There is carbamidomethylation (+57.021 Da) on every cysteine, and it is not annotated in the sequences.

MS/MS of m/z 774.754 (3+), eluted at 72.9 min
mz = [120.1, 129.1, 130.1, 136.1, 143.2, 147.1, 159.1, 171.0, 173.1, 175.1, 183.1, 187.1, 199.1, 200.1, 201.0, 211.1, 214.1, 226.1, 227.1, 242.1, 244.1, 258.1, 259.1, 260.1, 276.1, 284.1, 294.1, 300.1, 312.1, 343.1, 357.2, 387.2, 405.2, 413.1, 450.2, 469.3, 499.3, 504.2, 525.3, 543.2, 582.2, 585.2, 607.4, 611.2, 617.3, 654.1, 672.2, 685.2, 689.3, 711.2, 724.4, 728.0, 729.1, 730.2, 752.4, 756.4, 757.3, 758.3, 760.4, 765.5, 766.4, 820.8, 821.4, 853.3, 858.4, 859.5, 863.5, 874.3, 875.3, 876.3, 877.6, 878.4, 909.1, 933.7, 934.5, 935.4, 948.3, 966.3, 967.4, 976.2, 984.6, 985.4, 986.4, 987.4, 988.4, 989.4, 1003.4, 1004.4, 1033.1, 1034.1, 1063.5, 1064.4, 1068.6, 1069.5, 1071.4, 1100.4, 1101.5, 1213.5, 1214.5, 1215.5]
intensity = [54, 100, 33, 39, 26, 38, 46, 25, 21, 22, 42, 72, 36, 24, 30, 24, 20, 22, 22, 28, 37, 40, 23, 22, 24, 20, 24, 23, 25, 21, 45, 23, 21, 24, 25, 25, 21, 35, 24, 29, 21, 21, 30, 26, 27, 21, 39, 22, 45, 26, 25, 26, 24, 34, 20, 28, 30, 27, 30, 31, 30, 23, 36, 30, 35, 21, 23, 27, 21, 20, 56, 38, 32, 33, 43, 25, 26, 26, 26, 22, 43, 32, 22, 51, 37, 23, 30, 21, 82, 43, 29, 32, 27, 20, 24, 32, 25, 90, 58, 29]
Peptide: GEAPTLLADLKPIETTEGEPIK
Probability: 99%
PTMs: none; Chemical formula: C103H172N24O36; Share of listed intensity explained: 34%; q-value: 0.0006; From protein: non-specific serine/threonine protein kinase (A0A913YCT5); Location: 8479-8500; Observed mass: 2321.240 Da
Annotation: 147.1 y1, 357.2 y3, 543.2 y5, 672.2 y6, 874.3 y8, 1003.4 y9, 1213.5 y11, 607.4 y11++, 728.0 y13++, 821.4 y15++, 877.6 y16++, 984.6 y18++, 1033.1 y19++, 689.3 y19+++, 1068.6 y20++, 187.1 b2, 258.1 b3, 129.1 y1-H2O, 242.1 y2-H2O, 469.3 y4-NH3, 525.3 y5-H2O, 159.1 a2, 1004.4 y9 isotope, 1214.5 y11 isotope

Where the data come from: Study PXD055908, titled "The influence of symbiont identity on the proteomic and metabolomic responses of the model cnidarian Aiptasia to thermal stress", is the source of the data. Origin (species): Exaiptasia diaphana. Sample conditions: material: host tissue fraction (symbionts removed). Digest: trypsin. Tandem mass spectra were obtained on Orbitrap Fusion Lumos by means of HCD fragmentation. The fragment scans are low resolution (about ±0.5 m/z).